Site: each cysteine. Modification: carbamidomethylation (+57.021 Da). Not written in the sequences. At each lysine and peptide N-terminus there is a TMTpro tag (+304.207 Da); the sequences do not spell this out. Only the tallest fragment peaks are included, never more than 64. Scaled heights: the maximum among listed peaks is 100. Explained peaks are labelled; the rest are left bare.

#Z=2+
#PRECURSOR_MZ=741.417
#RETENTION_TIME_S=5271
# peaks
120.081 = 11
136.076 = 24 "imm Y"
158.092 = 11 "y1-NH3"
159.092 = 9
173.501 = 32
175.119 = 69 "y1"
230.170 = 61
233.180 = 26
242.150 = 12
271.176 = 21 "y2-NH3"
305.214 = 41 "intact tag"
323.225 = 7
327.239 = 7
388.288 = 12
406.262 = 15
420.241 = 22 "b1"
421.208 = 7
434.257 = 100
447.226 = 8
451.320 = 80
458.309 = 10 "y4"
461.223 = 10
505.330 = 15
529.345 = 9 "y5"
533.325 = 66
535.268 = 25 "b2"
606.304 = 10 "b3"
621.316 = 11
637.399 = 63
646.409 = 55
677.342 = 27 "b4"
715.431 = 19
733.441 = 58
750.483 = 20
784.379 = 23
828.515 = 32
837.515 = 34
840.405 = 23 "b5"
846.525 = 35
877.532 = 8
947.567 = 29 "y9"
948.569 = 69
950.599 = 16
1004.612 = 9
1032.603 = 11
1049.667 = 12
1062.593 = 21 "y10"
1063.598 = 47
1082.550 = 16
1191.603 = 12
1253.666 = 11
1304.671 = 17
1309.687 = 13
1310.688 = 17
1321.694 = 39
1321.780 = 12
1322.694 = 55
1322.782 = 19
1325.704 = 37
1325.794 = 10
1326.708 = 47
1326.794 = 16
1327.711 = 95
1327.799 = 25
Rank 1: DDAAYLAGLIR
Posterior probability: 0.99
Lower-ranked matches: none
PTMs: only the fixed ones
Formula: C60[13C]7H109N15[15N]2O20
Theoretical neutral mass: 1480.8210 Da
Backbone bonds with an ion: 8 of 10
Species: Rattus norvegicus
Observed mass: 1480.819 Da

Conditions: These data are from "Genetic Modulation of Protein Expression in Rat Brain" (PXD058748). Sample origin: Rattus norvegicus. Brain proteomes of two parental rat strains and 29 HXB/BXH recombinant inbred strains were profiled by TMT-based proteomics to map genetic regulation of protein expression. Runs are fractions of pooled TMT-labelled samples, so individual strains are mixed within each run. Sample details: material: whole brain. Proteolytic enzyme: trypsin. Mass spectrometer Orbitrap Fusion, fragmentation HCD.